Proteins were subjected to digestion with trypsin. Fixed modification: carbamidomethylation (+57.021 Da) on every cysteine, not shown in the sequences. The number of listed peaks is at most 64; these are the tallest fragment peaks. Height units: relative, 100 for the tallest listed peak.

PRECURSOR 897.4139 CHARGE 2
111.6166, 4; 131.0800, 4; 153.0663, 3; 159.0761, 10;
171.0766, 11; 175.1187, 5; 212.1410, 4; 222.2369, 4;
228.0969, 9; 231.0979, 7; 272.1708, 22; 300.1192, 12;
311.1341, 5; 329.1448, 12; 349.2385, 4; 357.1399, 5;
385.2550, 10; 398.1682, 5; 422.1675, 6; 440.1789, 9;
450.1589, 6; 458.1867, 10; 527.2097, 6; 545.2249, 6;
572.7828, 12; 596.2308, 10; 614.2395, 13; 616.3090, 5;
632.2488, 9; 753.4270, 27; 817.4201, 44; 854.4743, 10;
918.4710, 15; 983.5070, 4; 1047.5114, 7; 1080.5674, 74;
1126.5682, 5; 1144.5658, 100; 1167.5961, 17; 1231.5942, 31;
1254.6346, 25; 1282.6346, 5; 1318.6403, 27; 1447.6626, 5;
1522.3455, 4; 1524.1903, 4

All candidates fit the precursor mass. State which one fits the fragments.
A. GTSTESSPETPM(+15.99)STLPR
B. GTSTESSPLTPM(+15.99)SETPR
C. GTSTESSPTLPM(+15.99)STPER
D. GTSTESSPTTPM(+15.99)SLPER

GTSTESSPETPM(+15.99)STLPR, choice A.

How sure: very high, 99%
Peak annotations:
y1: 175.1187
y2: 272.1708
y3: 385.2550
y7: 817.4201
y8: 918.4710
y9: 1047.5114
y10: 1144.5658
y10++: 572.7828
y11: 1231.5942
y11++: 616.3090
y12: 1318.6403
y13: 1447.6626
b2: 159.0761
y7-CH4SO: 753.4270
y8-CH4SO: 854.4743
y9-CH4SO: 983.5070
y10-CH4SO: 1080.5674
y11-CH4SO: 1167.5961
y12-CH4SO: 1254.6346
b3-H2O: 228.0969
b4-H2O: 329.1448
b5-H2O: 458.1867
b6-H2O: 545.2249
b7-H2O: 632.2488
a2: 131.0800
TE internal: 231.0979